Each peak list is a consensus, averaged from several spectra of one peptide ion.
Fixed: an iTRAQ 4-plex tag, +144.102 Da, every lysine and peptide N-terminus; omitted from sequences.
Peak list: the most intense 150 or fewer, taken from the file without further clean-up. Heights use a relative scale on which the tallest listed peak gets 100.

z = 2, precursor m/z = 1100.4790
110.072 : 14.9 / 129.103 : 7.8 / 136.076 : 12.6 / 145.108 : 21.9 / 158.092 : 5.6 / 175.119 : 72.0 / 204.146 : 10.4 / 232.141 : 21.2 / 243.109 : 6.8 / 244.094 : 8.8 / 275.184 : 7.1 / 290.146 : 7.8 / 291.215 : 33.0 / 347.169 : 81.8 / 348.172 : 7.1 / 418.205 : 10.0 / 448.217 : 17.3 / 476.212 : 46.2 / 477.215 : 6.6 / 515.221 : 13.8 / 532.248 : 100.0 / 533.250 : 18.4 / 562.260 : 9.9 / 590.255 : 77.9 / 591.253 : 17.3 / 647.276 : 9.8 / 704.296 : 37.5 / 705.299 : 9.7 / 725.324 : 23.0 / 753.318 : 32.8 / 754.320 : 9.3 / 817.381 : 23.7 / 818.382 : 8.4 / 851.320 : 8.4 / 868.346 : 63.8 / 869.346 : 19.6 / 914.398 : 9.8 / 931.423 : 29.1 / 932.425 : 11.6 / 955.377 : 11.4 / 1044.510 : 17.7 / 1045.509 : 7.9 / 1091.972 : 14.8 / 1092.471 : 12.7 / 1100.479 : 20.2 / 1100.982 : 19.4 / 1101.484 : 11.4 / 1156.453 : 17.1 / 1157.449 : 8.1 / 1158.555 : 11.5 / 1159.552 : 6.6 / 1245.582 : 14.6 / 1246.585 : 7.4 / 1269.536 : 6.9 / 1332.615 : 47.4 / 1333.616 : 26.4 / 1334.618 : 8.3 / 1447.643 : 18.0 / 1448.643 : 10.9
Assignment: SDENYDSSNLNLGDNQDR, probability 99%
Mods: only the fixed ones
Formula: C84[13C]3H134N27[15N]O39
Matched intensity: 95%
Order not fixed by the main ion series: none
Fragment annotation: y4+ = 532.25; b2+ = 347.17; b4+ = 590.26; y1+ = 175.12; b6+ = 868.35; y12+ = 1332.62; b3+ = 476.21; y6+ = 704.30; b5+ = 753.32; y8+ = 931.42; y12+ isotope = 1333.62; y7+ = 817.38; a5+ = 725.32; whole tag = 145.11; b1+ = 232.14; precursor++ = 1100.48; b6+ isotope = 869.35; precursor++ isotope = 1100.98; y4+ isotope = 533.25; y13+ = 1447.64; y9+ = 1044.51; a3+ = 448.22; b4+ isotope = 591.25; b9+ = 1156.45; precursor-NH3++ = 1091.97; y11+ = 1245.58; y4-NH3+ = 515.22; precursor-NH3++ isotope = 1092.47; imm. Y = 136.08; y8+ isotope = 932.43; y10+ = 1158.56; precursor++ 2nd isotope = 1101.48; b7+ = 955.38; y13+ isotope = 1448.64; a1+ = 204.15; y3+ = 418.21; a4+ = 562.26; y5+ = 647.28; y8-NH3+ = 914.40; y6+ isotope = 705.30; b5+ isotope = 754.32; int(EN) = 244.09; b6-NH3+ = 851.32; y7+ isotope = 818.38; y12+ 2nd isotope = 1334.62; b9+ isotope = 1157.45; y9+ isotope = 1045.51; y2+ = 290.15; y11+ isotope = 1246.59; b2+ isotope = 348.17; b10+ = 1269.54; int(NQ) = 243.11; y10+ isotope = 1159.55; b3+ isotope = 477.22; y1-NH3+ = 158.09

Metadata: The sample was taken from Plasmodium falciparum. Fragmentation: HCD.